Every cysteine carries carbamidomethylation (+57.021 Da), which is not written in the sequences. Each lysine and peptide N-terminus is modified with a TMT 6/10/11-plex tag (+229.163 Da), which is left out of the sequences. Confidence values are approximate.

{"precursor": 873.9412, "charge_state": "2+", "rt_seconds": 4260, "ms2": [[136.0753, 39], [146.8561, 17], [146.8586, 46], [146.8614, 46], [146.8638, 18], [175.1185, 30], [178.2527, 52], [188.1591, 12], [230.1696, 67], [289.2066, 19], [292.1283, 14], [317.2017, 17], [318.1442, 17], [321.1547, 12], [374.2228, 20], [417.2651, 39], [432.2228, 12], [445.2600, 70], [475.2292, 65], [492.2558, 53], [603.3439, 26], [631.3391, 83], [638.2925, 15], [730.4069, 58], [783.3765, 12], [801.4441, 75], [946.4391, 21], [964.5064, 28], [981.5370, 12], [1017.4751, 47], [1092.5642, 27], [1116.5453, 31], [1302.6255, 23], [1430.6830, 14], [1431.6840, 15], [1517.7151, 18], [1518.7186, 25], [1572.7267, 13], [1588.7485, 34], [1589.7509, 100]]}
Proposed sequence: SGAWVAYQYPGYR (confident)
Calculated monoisotopic mass: 1745.8728 Da
Share of listed intensity explained: 70%
Peptide ends: one end was not made by the enzyme
Annotated peaks: immonium Y 136.0753; y1 175.1185; cleaved tag 230.1696; a1 289.2066; YQ internal 292.1283; b1 317.2017; YPG internal 318.1442; y2-NH3 321.1547; b2 374.2228; a3 417.2651; b3 445.2600; y4-NH3 475.2292; y4 492.2558; a4 603.3439; b4 631.3391; y5-NH3 638.2925; b5 730.4069; y6 783.3765; b6 801.4441; y7 946.4391; b7 964.5064; y8 1017.4751; b8 1092.5642; y9 1116.5453; y10 1302.6255; y12 1430.6830; y12 iso1 1431.6840

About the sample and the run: The study's record names Homo sapiens and Bos taurus. Sample details: material: eye lens; extract: tryptic peptides, high-pH reversed-phase fraction; fraction: 4. Proteins were proteolysed with trypsin. Instrument = Orbitrap Fusion Lumos; fragmentation = HCD.